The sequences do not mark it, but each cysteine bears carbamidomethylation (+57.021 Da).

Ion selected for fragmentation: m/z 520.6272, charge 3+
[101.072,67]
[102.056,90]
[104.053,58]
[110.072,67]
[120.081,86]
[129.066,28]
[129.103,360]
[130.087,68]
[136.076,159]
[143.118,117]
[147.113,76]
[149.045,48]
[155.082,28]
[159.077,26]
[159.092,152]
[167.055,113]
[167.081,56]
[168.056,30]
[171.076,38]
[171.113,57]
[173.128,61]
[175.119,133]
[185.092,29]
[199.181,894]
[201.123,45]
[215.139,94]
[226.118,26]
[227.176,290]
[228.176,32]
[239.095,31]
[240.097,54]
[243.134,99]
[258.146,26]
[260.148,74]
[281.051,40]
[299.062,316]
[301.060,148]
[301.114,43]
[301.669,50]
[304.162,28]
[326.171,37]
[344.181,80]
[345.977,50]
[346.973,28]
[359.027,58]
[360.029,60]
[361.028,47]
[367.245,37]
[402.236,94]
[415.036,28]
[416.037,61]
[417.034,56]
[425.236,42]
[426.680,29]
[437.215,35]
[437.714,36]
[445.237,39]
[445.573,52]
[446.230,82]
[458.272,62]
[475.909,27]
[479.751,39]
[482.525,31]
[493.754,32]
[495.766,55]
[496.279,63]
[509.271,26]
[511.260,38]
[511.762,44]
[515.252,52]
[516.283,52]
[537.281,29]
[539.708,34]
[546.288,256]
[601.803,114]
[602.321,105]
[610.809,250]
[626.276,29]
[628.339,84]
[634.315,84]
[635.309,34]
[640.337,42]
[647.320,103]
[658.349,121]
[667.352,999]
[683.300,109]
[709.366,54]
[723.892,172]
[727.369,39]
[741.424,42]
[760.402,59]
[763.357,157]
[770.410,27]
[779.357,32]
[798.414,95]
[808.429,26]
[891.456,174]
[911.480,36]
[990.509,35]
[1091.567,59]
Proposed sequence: LILETVKEDSKER (confident, 99%)
Formula: C67H118N18O24 | Share of listed intensity explained: 51% | Cleavages seen: 11 of 12 | From protein: Ankyrin repeat domain-containing protein 11 (ANKRD11, Q6UB99) | Taxon: Homo sapiens | Precursor neutral mass: 1558.860 Da | Residues the ladder does not order: S10-K11
Assigned peaks: 667.352 -> y11^2; 199.181 -> a2; 227.176 -> b2; 546.288 -> y9^2; 610.809 -> y10^2; 891.456 -> y7; 723.892 -> y12^2; 763.357 -> y6; 175.119 -> y1; 658.349 -> y11-H2O^2; 601.803 -> y10-H2O^2; 243.134 -> LE internal; 215.139 -> LE-CO internal; 102.056 -> imm. E; 634.315 -> y5; 446.230 -> y7^2; 344.181 -> LET internal; 260.148 -> y4^2; 173.128 -> TV-CO internal; 1091.567 -> y9; 495.766 -> y8^2; 445.573 -> y11^3 isotope; 201.123 -> TV internal; 445.237 -> y11^3; 326.171 -> LET-H2O internal; 437.714 -> y7-NH3^2; 537.281 -> y9-H2O^2; 304.162 -> y2; 258.146 -> KE internal

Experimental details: The biological material was derived from Homo sapiens. The study screens for substrates of the prolyl hydroxylase PHD3 and the asparaginyl hydroxylase FIH in HEK293T cells, using DMOG to trap enzyme-substrate complexes. V5-tagged hydroxylases or an empty vector were overexpressed, with or without DMOG, then immunoprecipitated and analysed by label-free quantitative interaction proteomics. The sample: strain: HEK293T; medium: DMEM with 10% fetal calf serum and 2 mM glutamine; method: Q Exactive, HCD, label-free. Digestion was done with trypsin. Spectra were acquired by HCD fragmentation.